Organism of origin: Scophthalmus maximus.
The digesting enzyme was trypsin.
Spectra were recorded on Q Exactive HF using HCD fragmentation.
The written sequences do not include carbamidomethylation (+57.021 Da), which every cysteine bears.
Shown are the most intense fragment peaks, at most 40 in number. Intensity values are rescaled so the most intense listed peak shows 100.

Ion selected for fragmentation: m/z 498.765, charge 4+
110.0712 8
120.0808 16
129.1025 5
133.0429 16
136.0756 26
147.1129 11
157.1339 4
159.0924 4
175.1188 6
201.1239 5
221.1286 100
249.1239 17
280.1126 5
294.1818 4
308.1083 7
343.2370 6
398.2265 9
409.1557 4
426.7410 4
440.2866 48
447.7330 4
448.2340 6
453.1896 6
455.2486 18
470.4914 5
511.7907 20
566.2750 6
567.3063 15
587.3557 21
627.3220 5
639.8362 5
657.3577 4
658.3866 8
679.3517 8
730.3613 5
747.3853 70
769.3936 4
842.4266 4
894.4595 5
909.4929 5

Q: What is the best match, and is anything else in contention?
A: WEHLIYQLGGHQELIR
Posterior probability: 0.99

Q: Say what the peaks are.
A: imm(Y) at 136.0756, y9²⁺ at 511.7907, y8²⁺ at 455.2486, y10-NH3²⁺ at 567.3063, y6²⁺ at 398.2265, b5 at 679.3517, imm(H) at 110.0712, y5 at 658.3866, y1 at 175.1188, b3 at 453.1896, b4 at 566.2750, y8 at 909.4929, y7²⁺ at 426.7410, imm(W) at 159.0924, y11²⁺ at 657.3577, b6 at 842.4266
Apparently also in the isolation window: TFCFPPVK, charge 2, m/z 498.25; its peaks: y1 at 147.1129, b2 at 249.1239, y3 at 343.2370, b3 at 409.1557, y4 at 440.2866, y5 at 587.3557, y6 at 747.3853, y7 at 894.4595